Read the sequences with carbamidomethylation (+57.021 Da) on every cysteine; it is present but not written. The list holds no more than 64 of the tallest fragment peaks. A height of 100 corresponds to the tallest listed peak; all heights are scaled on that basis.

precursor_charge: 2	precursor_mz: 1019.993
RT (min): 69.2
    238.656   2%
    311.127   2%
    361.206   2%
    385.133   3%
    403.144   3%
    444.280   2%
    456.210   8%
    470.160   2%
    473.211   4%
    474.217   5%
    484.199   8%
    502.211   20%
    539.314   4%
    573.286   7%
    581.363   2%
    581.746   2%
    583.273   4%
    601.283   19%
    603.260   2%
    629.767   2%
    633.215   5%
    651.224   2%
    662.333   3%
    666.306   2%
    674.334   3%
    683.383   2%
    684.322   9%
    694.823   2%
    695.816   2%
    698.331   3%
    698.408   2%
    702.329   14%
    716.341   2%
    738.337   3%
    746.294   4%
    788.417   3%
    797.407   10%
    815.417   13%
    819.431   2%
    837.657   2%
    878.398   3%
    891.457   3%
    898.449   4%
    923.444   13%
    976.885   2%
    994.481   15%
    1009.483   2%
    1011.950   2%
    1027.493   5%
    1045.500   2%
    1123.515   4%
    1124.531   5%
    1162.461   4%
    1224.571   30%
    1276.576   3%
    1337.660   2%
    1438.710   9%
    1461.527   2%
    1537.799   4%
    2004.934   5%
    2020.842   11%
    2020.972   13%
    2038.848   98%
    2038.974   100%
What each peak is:
- y6, 662.333
- y8 +NF, 923.444
- y9 +A, 994.481
- y10 +E, 1123.515
- y11 +T, 1224.571
- y12 +L, 1337.660
- y13 +T, 1438.710
- b4, 403.144
- b5 +V, 502.211
- b6 +V, 601.283
- b7 +T, 702.329
- b8 +L, 815.417
- b10 +TE, 1045.500
- b4-H2O, 385.133
- b5-H2O, 484.199
- b6-H2O, 583.273
- b7-H2O, 684.322
- b8-H2O, 797.407
- b9-H2O, 898.449
- b10-H2O, 1027.493
- a5, 474.217
- a6, 573.286
- a7, 674.334
- parent, 2038.974
First choice: EESGVVTLTEANFDETVAK
Assignment confidence: 0.99
Modifications: none | Molecular formula: C87H139N21O35 | Theoretical neutral mass: 2037.9742 Da | Matched intensity: 58% | Bonds covered: 9 of 18 | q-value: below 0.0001 | Neutral mass: 2037.971 Da

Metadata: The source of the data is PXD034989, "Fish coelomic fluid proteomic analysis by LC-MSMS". Protein cleavage by trypsin. Instrument = timsTOF Pro.